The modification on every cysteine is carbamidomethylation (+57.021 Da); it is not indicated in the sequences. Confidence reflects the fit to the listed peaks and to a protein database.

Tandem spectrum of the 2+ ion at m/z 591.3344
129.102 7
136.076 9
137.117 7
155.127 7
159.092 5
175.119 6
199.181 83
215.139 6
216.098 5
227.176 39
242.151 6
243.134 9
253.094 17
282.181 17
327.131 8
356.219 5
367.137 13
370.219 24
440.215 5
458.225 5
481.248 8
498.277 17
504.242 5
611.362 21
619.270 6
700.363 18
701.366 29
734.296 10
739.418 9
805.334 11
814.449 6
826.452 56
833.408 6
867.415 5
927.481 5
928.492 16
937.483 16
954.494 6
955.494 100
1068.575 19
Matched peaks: y1-18 at 137.12 | y1 at 155.13 | a2 at 199.18 | int(LE-28) at 215.14 | int(SQ) at 216.10 | b2 at 227.18 | int(QL) at 242.15 | int(LE) at 243.13 | b3 at 356.22 | y3 at 370.22 | int(LESQ) at 458.23 | y4-17 at 481.25 | y4 at 498.28 | y5 at 611.36 | y6 at 739.42 | y7 at 826.45 | y8-18 at 937.48 | y8 at 955.49 | y9 at 1068.58
Call: LLESQLQSQK(+8.01)
Confidence: secure, 99%
Modified residues: a heavy SILAC label on K10 | Chemical formula: C44[13C]6H88N12[15N]2O18 | Cleavages seen: 8 of 9 | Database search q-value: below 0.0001 | Protein: Unconventional myosin-Va (MYO5A, Q9Y4I1) | Position in protein: 1348-1357 | Neutral mass: 1180.654 Da

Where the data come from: The sample was obtained from Homo sapiens. Sample details: strain: PC-3; material: cells; extract: streptavidin pull-down of APEX-biotinylated proteins; silac mix: light empty-vector APEX control and heavy APEX-G3BP1. Digestion enzyme: trypsin. Recorded with HCD fragmentation (instrument: Orbitrap Fusion Lumos).